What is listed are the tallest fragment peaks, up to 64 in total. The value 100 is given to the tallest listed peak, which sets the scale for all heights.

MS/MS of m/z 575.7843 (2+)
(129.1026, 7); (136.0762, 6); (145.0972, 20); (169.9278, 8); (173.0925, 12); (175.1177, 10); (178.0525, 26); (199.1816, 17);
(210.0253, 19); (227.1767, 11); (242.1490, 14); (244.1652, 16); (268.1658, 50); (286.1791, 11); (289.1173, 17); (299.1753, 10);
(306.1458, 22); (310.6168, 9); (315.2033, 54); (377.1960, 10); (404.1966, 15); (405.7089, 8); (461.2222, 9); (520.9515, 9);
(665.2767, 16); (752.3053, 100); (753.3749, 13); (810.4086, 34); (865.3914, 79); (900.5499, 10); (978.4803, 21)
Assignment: ATILSC[+57.0215]TC[+57.0215]PK, very high
Modified residues: carbamidomethylation on C6 and carbamidomethylation on C8 | Mass error: +1.6 ppm | Explained intensity: 56% | Cleavages seen: 6 of 9 | Neutral mass: 1149.554 Da
Fragment annotation: 129.10: y1-H2O, 145.10: a2, 173.09: b2, 199.18: IL-CO internal, 227.18: IL internal, 244.17: y2, 268.17: b3-H2O, 286.18: b3, 404.20: y3, 665.28: y5, 752.31: y6, 865.39: y7, 978.48: y8

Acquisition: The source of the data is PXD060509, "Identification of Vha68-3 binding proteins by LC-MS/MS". The sample was prepared from Drosophila melanogaster. Sample details: strain: S2 cell line; material: cells; extract: anti-HA immunoprecipitate, in-gel digest. Protein digestion was performed with trypsin. Recorded on Orbitrap Fusion Lumos. Where isotope peaks gave a fragment's charge, it was converted to its singly charged m/z.